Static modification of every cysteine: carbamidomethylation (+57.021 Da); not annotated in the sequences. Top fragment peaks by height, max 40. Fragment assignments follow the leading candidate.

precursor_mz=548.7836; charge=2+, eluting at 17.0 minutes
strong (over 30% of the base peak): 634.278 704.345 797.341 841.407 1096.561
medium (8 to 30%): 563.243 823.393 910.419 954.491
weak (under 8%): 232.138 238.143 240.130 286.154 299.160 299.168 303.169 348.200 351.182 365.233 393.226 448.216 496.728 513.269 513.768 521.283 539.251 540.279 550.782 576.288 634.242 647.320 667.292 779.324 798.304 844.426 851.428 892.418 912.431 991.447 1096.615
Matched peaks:
286.154 → y3-NH3
393.226 → b4
513.269 → y10^2+
521.283 → b6
540.279 → parent-NH3^2+
576.288 → y5
647.320 → y6
704.345 → y7
823.393 → y8-H2O
841.407 → y8
851.428 → b9
954.491 → y9
1096.561 → parent
Hits:
  AAIHGASWGAR, probability 0.99
Modifications: none | Formula: C48H73N17O13 | Calculated monoisotopic mass: 1095.5574 Da | Precursor mass error: -4.3 ppm | Explained intensity: 58% | Source protein: Killing protein CdzD (cdzD, A0A0H3J1I9) | Order taken from the database: S7-G9, A10-R11

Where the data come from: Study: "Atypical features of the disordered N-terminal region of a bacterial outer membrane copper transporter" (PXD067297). The biological material was derived from Caulobacter vibrioides NA1000. Sample details: strain: NA1000; medium: PYE. Protease: trypsin. Acquisition was done on timsTOF Pro.